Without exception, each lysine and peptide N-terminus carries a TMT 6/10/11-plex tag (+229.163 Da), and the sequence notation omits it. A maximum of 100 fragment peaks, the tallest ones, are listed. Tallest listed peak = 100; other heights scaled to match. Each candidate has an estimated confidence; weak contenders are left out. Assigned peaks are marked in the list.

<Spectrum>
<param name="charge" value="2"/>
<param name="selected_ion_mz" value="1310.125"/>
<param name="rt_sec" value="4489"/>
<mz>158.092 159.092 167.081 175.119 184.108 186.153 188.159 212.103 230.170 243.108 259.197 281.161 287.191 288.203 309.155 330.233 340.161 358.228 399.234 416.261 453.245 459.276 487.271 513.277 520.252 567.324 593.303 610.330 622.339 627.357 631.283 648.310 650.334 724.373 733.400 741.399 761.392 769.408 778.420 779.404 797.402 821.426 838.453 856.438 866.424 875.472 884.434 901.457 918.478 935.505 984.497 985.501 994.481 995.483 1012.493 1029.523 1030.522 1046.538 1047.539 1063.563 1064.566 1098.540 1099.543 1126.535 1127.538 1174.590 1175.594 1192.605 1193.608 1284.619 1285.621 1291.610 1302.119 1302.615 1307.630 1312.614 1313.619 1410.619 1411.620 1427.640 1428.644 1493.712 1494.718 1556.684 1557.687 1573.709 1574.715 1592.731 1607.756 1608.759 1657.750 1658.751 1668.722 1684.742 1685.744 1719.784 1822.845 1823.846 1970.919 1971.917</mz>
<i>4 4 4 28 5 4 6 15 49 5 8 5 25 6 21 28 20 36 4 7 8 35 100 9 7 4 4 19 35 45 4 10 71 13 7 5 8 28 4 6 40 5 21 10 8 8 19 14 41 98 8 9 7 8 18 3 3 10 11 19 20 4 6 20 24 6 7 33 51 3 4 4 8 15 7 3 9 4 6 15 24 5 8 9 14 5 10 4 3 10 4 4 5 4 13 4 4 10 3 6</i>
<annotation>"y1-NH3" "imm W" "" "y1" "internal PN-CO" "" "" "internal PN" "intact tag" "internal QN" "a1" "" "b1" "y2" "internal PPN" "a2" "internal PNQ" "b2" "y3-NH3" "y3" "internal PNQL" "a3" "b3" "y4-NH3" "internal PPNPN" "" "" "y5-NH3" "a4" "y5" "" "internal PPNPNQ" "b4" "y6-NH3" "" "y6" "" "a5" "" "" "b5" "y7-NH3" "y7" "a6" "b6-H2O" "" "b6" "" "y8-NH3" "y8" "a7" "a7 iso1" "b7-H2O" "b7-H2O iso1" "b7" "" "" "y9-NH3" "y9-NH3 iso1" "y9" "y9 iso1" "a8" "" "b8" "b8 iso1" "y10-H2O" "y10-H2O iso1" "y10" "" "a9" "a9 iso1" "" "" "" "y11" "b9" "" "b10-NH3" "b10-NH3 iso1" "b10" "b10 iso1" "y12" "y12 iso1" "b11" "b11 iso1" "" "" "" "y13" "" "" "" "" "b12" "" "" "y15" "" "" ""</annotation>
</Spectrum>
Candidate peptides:
1) GAEYFSQNWDEQPPNPNQLR, probability 99%
Modifications: only the fixed ones | Explained intensity: 83% | Bond coverage: 18 of 19 | Protein match: Homogentisate 1,2-dioxygenase (Hgd, Q9VKJ0) | Position in protein: 78-97 | Order taken from the database: P16-N17

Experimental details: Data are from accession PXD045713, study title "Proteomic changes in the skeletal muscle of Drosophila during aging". The material is from Drosophila melanogaster. Recorded for this sample: run type: fraction series; strain: w1118; material: thorax (skeletal muscle), male; mixed conditions: age 1 week and 8 weeks; fraction: 12. Proteolytic enzyme: trypsin. The measurements used Orbitrap Fusion as the mass spectrometer and HCD for fragmentation.